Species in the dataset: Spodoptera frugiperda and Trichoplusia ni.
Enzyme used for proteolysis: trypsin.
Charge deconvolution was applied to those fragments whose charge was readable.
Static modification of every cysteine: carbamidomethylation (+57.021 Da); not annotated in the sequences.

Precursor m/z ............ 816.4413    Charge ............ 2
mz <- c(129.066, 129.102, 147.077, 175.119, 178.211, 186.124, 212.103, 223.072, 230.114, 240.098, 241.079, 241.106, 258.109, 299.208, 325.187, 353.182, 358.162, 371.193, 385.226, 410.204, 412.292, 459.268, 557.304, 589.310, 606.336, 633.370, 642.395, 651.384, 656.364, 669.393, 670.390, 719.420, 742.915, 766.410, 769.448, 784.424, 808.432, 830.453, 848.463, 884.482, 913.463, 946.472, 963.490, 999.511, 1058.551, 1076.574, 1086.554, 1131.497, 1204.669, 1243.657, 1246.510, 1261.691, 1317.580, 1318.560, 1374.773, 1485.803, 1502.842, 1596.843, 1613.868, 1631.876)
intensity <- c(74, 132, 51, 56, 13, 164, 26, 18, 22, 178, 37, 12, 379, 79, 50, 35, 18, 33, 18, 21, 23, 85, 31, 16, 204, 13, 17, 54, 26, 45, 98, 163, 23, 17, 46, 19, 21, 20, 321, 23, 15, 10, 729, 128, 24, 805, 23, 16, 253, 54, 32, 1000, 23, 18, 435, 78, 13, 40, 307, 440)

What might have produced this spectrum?
1) EQIGKIDEIFGNLR (prob. 99%)

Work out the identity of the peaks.
- y1, 175.119
- int(GK), 186.124
- a2, 230.114
- b2-18, 240.098
- b2-17, 241.079
- b2, 258.109
- int(IGK), 299.208
- b3-18, 353.182
- int(IDE), 358.162
- b3, 371.193
- b4-18, 410.204
- int(IGKI), 412.292
- y4, 459.268
- y5-17, 589.310
- y5, 606.336
- b6-18, 651.384
- b6, 669.393
- y6, 719.420
- y13-18^2+, 742.915
- b7-18, 766.410
- b7, 784.424
- y7-18, 830.453
- y7, 848.463
- b8, 913.463
- y8-17, 946.472
- y8, 963.490
- y9, 1076.574
- y10, 1204.669
- y11, 1261.691
- y12, 1374.773
- y13-17, 1485.803
- y13, 1502.842
- precursor, 1631.876

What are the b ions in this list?
b2, b3, b6, b7 and b8.